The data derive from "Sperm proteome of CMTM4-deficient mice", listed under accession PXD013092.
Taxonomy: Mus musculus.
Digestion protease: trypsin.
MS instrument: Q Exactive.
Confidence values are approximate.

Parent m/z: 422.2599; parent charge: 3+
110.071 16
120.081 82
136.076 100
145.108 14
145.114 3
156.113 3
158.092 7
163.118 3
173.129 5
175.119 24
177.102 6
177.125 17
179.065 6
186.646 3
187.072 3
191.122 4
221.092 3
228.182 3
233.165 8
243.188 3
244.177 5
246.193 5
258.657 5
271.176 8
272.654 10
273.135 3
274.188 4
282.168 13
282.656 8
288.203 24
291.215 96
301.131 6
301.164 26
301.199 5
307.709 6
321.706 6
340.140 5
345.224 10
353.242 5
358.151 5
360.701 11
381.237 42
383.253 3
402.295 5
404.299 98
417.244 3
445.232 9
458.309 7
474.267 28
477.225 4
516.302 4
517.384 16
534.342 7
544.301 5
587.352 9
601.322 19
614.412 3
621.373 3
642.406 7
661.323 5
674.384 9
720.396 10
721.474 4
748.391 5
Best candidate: (itraq4)-VHYGFILK(itraq4) (prob. 99%)
PTMs: an iTRAQ 4-plex tag on the N-terminus and an iTRAQ 4-plex tag on K8
Chemical formula: C57[13C]6H97N13[15N]2O12
Monoisotopic mass: 1263.7583 Da
Precursor mass error: -0.3 ppm
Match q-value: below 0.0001
Species: Mus musculus
Fragment ions: 110.071: immonium H, 120.081: immonium F, 136.076: immonium Y, 145.108: whole tag, 191.122: b2++, 221.092: internal-YG, 244.177: b1, 272.654: b3++, 273.135: internal-HY-CO, 274.188: y1-NH3, 291.215: y1, 301.131: internal-HY, 301.164: b4++, 353.242: a2, 358.151: internal-HYG, 381.237: b2, 404.299: y2, 516.302: a3, 517.384: y3, 544.301: b3, 601.322: b4, 720.396: a5, 721.474: y5, 748.391: b5